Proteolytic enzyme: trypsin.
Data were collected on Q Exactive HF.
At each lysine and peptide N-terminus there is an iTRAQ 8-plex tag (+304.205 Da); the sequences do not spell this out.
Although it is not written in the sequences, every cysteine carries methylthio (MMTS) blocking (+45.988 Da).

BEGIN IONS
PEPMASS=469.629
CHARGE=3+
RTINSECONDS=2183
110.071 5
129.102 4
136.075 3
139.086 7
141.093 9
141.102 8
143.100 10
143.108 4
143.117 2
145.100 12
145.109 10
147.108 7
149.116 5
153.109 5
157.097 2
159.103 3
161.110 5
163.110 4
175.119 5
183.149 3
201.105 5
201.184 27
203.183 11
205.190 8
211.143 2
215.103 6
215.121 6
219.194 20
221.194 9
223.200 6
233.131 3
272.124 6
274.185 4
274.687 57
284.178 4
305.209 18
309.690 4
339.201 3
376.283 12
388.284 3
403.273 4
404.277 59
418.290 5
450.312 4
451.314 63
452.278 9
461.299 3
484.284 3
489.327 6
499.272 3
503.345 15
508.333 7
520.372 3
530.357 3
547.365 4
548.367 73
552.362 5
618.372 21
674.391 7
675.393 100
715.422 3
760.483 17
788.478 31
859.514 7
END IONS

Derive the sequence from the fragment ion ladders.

Precursor m/z 469.629 at 3+ works out to 1405.865 Da neutral mass.

b series (read from the N-terminus; start 1.007, a proton):
b1 404.277: +403.270 = V with the terminal +304.21
b2 503.345: +99.068 = V
b3 618.372: +115.027 = D
b4 675.393: +57.021 = G
b5 788.478: +113.085 = L/I
b6 859.514: +71.036 = A
Remainder from the last b ion to MH+ minus water: 529.35 = maybe K(+304.21) + P; order not shown

Reading, N- to C-terminus: VVDGLA(529.35 Da) (unresolved stretches are given as masses). Each L may be isoleucine.

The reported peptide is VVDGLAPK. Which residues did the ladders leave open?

529.35 = PK[+304.2054] (calculated 529.353)
The whole peptide comes to 1405.875 Da, against 1405.865 measured.

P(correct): 99%
Fragment ions: y1 at 451.314 | y2 at 548.367 | y2++ at 274.687 | b1 at 404.277 | b2 at 503.345 | b3 at 618.372 | b4 at 675.393 | b5 at 788.478 | b6 at 859.514 | y2-H2O at 530.357 | a1 at 376.283 | a5 at 760.483 | int(VD) at 215.103 | int(VDG) at 272.124 | int(GLAP) at 339.201 | whole tag at 305.209